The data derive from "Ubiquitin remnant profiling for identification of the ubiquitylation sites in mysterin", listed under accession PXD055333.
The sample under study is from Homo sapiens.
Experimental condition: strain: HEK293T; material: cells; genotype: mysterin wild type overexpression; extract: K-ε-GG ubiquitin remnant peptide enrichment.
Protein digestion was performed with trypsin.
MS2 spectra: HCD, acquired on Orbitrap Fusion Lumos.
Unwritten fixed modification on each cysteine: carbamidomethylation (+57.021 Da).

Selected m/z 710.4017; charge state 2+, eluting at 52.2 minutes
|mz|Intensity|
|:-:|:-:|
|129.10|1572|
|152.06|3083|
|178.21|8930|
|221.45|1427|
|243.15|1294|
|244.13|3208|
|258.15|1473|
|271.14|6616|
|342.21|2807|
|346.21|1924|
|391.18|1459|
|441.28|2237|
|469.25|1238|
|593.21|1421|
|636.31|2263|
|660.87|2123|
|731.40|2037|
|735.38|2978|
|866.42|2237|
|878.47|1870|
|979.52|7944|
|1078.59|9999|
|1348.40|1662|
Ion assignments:
mz,ion
346.21,y3 +AQK
731.40,y7
878.47,y8 +F
979.52,y9 +T
1078.59,y10 +V
660.87,y11++ +K[GG]
342.21,b2 +VK[GG]
441.28,b3 +V
129.10,y1-H2O
258.15,y2-NH3
Likeliest peptide: VK[GG]VTFNSALAQK, 99%
Formula: C63H106N18O19 | Calculated mass: 1418.7882 Da | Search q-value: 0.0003 | Organism: Homo sapiens | Precursor neutral mass: 1418.789 Da | Order taken from the database: N6-L9, A10-K12